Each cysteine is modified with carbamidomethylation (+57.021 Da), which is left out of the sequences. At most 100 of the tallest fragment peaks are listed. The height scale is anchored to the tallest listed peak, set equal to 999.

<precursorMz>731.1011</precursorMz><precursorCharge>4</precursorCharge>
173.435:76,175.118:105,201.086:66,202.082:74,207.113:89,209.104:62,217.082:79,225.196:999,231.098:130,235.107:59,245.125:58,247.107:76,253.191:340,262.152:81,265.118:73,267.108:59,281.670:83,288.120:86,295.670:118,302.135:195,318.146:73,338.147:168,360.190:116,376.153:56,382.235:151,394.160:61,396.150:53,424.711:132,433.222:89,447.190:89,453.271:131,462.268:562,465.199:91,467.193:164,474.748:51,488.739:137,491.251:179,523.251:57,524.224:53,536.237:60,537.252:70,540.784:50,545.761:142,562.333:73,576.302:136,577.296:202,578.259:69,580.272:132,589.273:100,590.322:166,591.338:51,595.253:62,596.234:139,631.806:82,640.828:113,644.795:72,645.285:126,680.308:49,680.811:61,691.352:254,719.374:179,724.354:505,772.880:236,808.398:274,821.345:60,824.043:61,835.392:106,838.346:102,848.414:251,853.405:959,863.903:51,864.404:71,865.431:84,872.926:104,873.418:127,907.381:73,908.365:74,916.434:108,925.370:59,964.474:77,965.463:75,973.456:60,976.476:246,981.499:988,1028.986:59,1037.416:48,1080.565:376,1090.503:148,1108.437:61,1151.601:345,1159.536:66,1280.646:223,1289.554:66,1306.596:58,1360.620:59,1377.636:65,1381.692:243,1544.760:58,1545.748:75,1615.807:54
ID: [+26.0157]-LLEAHEEQNSEAYTEAVKEFDSISR [0.85]
Matched intensity: 85%; Bonds covered: 22 of 24; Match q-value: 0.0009; Taxon: Mus musculus; Order not shown by the fragments: L1-L2, S22-I23
Interpreted peaks:
y1: 175.12
int(EA): 201.09
int(NS): 202.08
int(AY-CO): 207.11
int(AH): 209.10
int(SE): 217.08
a2: 225.20
int(TE): 231.10
int(AY): 235.11
y2-NH3: 245.13
int(YT-H2O): 247.11
b2: 253.19
y2: 262.15
int(YT): 265.12
int(HE): 267.11
int(SEA): 288.12
b5++: 295.67
int(TEA): 302.14
int(EAH): 338.15
b6++: 360.19
int(YTE-H2O): 376.15
b3: 382.24
int(YTE): 394.16
int(HEE): 396.15
b7++: 424.71
b4: 453.27
y4: 462.27
int(EAYT): 465.20
b8++: 488.74
y8++: 491.25
b9-NH3++: 537.25
y9++: 540.78
b9++: 545.76
a5: 562.33
y10++: 576.30
y5: 577.30
b10-H2O++: 580.27
b10++: 589.27
b5: 590.32
y11++: 640.83
b11-H2O++: 644.80
b11-NH3++: 645.29
b12-H2O++: 680.31
b12-NH3++: 680.81
y12++: 691.35
b6: 719.37
y6: 724.35
y13++: 772.88
y14++: 808.40
y7-H2O: 835.39
b7: 848.41
y7: 853.41
y15-H2O++: 863.90
y15-NH3++: 864.40
y15++: 872.93
y16++: 916.43
y8-NH3: 964.47
y17++: 973.46
b8: 976.48
y8: 981.50
y18-NH3++: 1028.99
y9: 1080.57
b9: 1090.50
y10: 1151.60
b10-H2O: 1159.54
y11: 1280.65
b11-NH3: 1289.55
b11: 1306.60
b12-NH3: 1360.62
b12: 1377.64
y12: 1381.69
y13: 1544.76
y14: 1615.81

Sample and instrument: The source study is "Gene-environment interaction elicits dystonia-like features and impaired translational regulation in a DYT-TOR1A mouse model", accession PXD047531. Material from Mus musculus was analysed. Sample details: material: cerebral cortex; treatment: naive (no nerve injury); fraction: 5. The protein sample was treated with trypsin for digestion. Instrument: Orbitrap Fusion, HCD.